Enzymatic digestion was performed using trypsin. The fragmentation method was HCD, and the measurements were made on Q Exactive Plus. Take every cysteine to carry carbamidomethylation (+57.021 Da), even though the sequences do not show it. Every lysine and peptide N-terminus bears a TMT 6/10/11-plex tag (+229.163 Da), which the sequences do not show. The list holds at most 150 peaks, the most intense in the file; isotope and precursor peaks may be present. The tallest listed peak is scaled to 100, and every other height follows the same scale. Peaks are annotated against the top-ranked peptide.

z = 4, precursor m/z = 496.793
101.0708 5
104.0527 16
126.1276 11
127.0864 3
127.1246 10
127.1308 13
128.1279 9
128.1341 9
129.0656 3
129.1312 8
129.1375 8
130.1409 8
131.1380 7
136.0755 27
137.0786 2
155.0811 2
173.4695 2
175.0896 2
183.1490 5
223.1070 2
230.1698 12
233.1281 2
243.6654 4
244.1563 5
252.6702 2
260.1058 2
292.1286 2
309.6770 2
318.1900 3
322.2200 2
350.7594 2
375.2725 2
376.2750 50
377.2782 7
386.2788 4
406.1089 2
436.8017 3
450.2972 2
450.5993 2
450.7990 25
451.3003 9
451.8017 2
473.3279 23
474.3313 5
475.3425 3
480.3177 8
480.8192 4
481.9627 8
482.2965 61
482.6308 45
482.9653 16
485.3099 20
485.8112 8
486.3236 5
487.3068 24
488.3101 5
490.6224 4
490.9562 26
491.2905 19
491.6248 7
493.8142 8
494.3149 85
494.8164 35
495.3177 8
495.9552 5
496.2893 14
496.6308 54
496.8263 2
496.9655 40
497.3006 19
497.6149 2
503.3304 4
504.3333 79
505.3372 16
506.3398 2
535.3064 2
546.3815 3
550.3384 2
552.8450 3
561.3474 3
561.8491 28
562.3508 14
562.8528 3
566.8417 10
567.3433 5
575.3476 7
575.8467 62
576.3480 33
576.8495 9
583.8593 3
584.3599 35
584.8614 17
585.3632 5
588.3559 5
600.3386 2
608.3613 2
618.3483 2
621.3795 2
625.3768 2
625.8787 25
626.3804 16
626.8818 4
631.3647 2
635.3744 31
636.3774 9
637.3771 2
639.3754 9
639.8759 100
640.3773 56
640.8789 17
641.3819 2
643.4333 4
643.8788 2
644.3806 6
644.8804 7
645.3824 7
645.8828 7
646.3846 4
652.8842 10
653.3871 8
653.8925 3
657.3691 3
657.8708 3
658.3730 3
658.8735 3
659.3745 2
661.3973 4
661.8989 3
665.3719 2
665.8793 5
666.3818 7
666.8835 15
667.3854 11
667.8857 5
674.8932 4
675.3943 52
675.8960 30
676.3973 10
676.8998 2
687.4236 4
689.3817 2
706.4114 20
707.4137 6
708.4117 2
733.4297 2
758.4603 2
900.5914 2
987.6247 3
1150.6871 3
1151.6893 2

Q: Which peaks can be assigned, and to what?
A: 376.2750 y1+, 504.3333 y2+, 252.6702 y2++, 635.3744 y3+, 318.1900 y3++, 706.4114 y4+, 350.7594 b2++, 386.2788 b3++, 900.5914 b4+, 450.7990 b4++, 987.6247 b5+, 494.3149 b5++, 1150.6871 b6+, 575.8467 b6++, 639.8759 b7++, 675.3943 b8++, 486.3236 y2-H2O+, 487.3068 y2-NH3+, 244.1563 y2-NH3++, 618.3483 y3-NH3+, 309.6770 y3-NH3++, 689.3817 y4-NH3+, 485.3099 b5-H2O++, 566.8417 b6-H2O++, 631.3647 b7-NH3++, 666.8835 b8-NH3++, 260.1058 internal MQ, 292.1286 internal YQ, 101.0708 immonium Q, 104.0527 immonium M, 136.0755 immonium Y, 230.1698 whole tag, 126.1276 tag reporter, 127.1246 tag reporter, 127.1308 tag reporter, 128.1279 tag reporter, 128.1341 tag reporter, 129.1312 tag reporter, 129.1375 tag reporter, 130.1409 tag reporter, 131.1380 tag reporter, 137.0786 immonium Y isotope, 377.2782 y1+ isotope, 451.3003 b4++ isotope, 451.8017 b4++ 2nd isotope, 485.8112 b5-H2O++ isotope, 488.3101 y2-NH3+ isotope, 494.8164 b5++ isotope, 495.3177 b5++ 2nd isotope, 505.3372 y2+ isotope, 506.3398 y2+ 2nd isotope, 567.3433 b6-H2O++ isotope, 576.3480 b6++ isotope, 576.8495 b6++ 2nd isotope, 636.3774 y3+ isotope, 637.3771 y3+ 2nd isotope, 640.3773 b7++ isotope, 640.8789 b7++ 2nd isotope, 641.3819 b7++ 3rd isotope, 667.3854 b8-NH3++ isotope, 667.8857 b8-NH3++ 2nd isotope, 675.8960 b8++ isotope, 676.3973 b8++ 2nd isotope, 676.8998 b8++ 3rd isotope, 707.4137 y4+ isotope, 708.4117 y4+ 2nd isotope, 1151.6893 b6+ isotope

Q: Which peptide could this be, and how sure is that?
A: KLAESYQAMQK
Match probability: 99%
Also possible: none close
Likely interfering peptide: GTSLVASPAVK, charge 3, m/z 496.64; its peaks: 475.3425 y2+, 546.3815 y3+, 588.3559 b4+, 643.4333 y4+, 687.4236 b5+, 758.4603 b6+